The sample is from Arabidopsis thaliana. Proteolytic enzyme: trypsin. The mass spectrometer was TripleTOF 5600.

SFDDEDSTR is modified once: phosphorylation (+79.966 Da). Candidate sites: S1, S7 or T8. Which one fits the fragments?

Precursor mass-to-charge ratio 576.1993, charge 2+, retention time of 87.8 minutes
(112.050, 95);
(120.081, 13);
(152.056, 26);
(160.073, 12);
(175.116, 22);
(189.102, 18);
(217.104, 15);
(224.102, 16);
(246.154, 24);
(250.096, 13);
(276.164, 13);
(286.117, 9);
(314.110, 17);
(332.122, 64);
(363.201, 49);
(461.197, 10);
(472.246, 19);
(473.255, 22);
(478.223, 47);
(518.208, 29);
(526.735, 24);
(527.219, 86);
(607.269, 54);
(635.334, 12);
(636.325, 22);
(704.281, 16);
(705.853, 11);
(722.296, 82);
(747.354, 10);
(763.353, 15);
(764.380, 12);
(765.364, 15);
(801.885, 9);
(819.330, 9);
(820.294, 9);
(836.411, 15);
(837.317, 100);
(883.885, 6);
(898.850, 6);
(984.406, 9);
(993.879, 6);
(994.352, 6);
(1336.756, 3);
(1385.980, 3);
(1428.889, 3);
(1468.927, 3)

S1 fits y5 at 607.269, y6 at 722.296 and y7 at 837.317; the alternative, S7, fails to. Agreement with y5 at 607.269, y6 at 722.296 and y7 at 837.317 is found for S1 but not for T8. The site is S1, that is, S(ph)FDDEDSTR.

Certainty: 0.99
Ion assignments:
- 837.317: y7
- 527.219: precursor-H3PO4(2+)
- 722.296: y6
- 332.122: b3-H3PO4
- 607.269: y5
- 363.201: y3
- 478.223: y4
- 175.116: y1
- 704.281: y6-H2O
- 120.081: imm F
- 276.164: y2
- 461.197: y4-NH3
- 820.294: y7-NH3
- 984.406: y8